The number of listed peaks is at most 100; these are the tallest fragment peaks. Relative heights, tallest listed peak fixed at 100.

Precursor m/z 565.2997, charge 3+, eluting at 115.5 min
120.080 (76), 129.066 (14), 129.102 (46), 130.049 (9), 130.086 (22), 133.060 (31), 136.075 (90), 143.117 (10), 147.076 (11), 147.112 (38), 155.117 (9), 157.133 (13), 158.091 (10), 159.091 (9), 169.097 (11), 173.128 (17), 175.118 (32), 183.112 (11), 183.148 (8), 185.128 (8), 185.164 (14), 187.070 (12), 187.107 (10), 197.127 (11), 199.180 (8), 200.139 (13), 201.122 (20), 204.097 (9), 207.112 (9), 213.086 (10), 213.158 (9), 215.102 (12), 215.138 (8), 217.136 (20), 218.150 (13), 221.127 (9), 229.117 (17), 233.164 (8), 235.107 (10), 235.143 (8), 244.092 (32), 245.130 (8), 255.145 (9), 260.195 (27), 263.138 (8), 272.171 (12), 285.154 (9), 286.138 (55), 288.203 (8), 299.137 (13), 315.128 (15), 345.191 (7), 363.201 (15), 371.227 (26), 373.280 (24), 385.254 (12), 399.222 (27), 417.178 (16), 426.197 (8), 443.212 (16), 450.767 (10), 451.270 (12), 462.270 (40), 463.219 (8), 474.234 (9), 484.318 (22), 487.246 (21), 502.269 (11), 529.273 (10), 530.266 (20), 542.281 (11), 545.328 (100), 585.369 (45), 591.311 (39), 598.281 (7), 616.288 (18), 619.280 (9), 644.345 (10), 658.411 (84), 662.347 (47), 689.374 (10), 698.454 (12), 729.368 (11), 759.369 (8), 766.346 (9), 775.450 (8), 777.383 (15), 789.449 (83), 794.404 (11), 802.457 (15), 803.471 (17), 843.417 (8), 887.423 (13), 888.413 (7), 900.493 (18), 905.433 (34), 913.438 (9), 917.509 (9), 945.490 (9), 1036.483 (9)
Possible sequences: {"KAYVEAN[Deamidated]QMLGDLIK": "high"}
Modified residues: deamidation on N7; Chemical formula: C75H124N18O24S; Theoretical neutral mass: 1692.8757 Da; Bond coverage: 12 of 14; Observed mass: 1692.877 Da; Stretches of unproven order: K1-A2, G11-D12
Fragment annotation:
147.11  y(1)
260.20  y(2)
373.28  y(3)
545.33  y(5)
658.41  y(6)
789.45  y(7)
917.51  y(8)
200.14  b(2)
363.20  b(3)
462.27  b(4)
591.31  b(5)
662.35  b(6)
905.43  b(8)
1036.48  b(9)
129.10  y(1)-H2O
130.09  y(1)-NH3
183.11  b(2)-NH3
345.19  b(3)-H2O
759.37  b(7)-H2O
887.42  b(8)-H2O
888.41  b(8)-NH3
187.07  internal AN[Deamidated]
201.12  internal VE-CO
207.11  internal AY-CO
217.14  internal ML-CO
229.12  internal VE
235.11  internal AY
235.14  internal YV-CO
244.09  internal N[Deamidated]Q
245.13  internal ML
263.14  internal YV
286.14  internal LGD
315.13  internal AN[Deamidated]Q
399.22  internal LGDL
417.18  internal MLGD
463.22  internal AYVE
136.08  Y immonium

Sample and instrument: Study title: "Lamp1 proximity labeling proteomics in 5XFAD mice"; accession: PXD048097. Organism of origin: Mus musculus. Sample conditions: treatment: proximity labeling with Lamp1 bait. Digestion of the proteins employed trypsin. Data were collected with HCD fragmentation on Q Exactive.